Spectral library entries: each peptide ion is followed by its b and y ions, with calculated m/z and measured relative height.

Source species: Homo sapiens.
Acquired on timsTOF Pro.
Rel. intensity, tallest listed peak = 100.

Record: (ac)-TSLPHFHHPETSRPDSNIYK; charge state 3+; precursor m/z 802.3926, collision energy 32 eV
423.260	58	y3
663.815	100	b11++
725.362	10	b6
772.379	63	y13++
891.421	37	b15++
991.959	38	b17++
1088.040	60	y18++

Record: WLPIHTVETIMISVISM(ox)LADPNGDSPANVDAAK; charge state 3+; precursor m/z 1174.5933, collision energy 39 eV
404.214	45	y4
617.325	14	y6
628.299	82	y13++
721.331	65	y15++
777.873	92	y16++
785.415	34	y8
867.487	46	b15++
872.447	46	y9
951.449	42	y19++
984.520	22	b17++
1041.062	75	b18++
1044.496	33	y11
1044.499	36	y21++
1076.581	40	b19++
1077.573	31	b9
1134.094	34	b20++
1158.539	28	y12
1255.591	15	y13
1325.666	100	b24++
1369.182	50	b25++
1370.618	13	y14
1510.249	41	b28++
1559.783	22	b29++

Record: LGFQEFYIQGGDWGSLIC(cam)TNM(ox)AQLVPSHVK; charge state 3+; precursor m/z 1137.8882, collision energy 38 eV
470.272	71	y4
567.325	99	y5
575.282	58	b5
722.351	58	b6
779.477	39	y7
885.414	43	b7
935.979	51	y17++
998.498	46	b8
1115.043	78	y20++
1126.557	84	b9
1207.583	100	y22++

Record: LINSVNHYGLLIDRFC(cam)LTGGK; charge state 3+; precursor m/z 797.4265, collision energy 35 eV
475.287	77	y5
635.318	77	y6
725.398	84	y13++
726.896	100	b13++
782.387	93	y7
938.488	77	y8
1111.589	78	b10

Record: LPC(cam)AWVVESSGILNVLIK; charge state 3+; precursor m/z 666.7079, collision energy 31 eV
373.281	34	y3
406.784	58	y7++
472.349	34	y4
586.392	17	y5
628.291	15	b5
699.476	36	y6
727.360	19	b6
812.560	26	y7
826.428	20	b7
869.582	36	y8
955.471	100	b8
956.614	27	y9
1042.503	19	b9
1043.646	21	y10

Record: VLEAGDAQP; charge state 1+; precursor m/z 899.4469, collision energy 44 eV
558.252	19	y6
585.288	30	b6
656.325	100	b7
687.294	60	y7
784.384	53	b8